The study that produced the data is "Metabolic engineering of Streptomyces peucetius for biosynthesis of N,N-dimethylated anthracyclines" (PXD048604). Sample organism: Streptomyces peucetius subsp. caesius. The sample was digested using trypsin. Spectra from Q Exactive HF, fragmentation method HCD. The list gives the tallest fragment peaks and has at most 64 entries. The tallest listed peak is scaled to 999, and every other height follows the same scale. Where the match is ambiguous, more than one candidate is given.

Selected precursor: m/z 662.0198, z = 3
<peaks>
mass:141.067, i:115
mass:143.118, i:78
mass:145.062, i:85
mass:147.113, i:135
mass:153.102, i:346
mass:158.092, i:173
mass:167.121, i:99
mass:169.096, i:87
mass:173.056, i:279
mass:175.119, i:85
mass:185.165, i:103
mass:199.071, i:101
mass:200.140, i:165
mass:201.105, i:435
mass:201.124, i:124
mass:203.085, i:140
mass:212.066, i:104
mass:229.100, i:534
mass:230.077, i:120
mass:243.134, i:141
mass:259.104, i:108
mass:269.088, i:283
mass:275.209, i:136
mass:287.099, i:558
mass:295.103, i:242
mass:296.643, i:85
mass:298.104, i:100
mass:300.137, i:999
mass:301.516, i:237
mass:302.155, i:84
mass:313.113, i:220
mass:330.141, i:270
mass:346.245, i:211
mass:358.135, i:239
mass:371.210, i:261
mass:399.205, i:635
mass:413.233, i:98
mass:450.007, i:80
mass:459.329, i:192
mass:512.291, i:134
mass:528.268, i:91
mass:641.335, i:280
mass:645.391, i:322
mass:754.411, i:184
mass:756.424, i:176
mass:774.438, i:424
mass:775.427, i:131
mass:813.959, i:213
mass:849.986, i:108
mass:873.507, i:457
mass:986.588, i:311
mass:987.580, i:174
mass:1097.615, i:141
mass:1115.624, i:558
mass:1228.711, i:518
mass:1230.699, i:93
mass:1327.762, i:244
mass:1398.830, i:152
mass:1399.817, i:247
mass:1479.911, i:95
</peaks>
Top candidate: GDNAPMAVIELVEGEIAKK
Confidence: very strong, 99%
Runners-up: none
Chemical formula: C86H146N22O29S; Calculated mass: 1983.0347 Da; Mass error: +1.5 ppm; Intensity explained: 72%; Bond coverage: 15 of 18; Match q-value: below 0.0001; Protein match: Large ribosomal subunit protein bL17 (rplQ, A0ABY6IA28); Organism: Streptomyces peucetius; Measured neutral mass: 1983.038 Da; Order not shown by the fragments: G1-D2, P5-M6, G14-E15
Marked peaks:
| m/z | ion |
|---|---|
| 145.062 | a2 |
| 147.113 | y1 |
| 169.096 | int(AP) |
| 173.056 | b2 |
| 200.140 | int(AK) |
| 201.105 | int(PM-CO) |
| 203.085 | int(MA) |
| 229.100 | int(PM) |
| 230.077 | int(DN) |
| 243.134 | int(IE) |
| 259.104 | a3 |
| 269.088 | b3-H2O |
| 275.209 | y2 |
| 287.099 | b3 |
| 300.137 | int(APM) |
| 302.155 | int(MAV) |
| 330.141 | a4 |
| 346.245 | y3 |
| 358.135 | b4 |
| 399.205 | int(PMAV) |
| 459.329 | y4 |
| 512.291 | int(PMAVI) |
| 641.335 | int(PMAVIE) |
| 645.391 | y6 |
| 756.424 | y7-H2O |
| 774.438 | y7 |
| 813.959 | y15++ |
| 873.507 | y8 |
| 986.588 | y9 |
| 1097.615 | y10-H2O |
| 1115.624 | y10 |
| 1228.711 | y11 |
| 1327.762 | y12 |
| 1398.830 | y13 |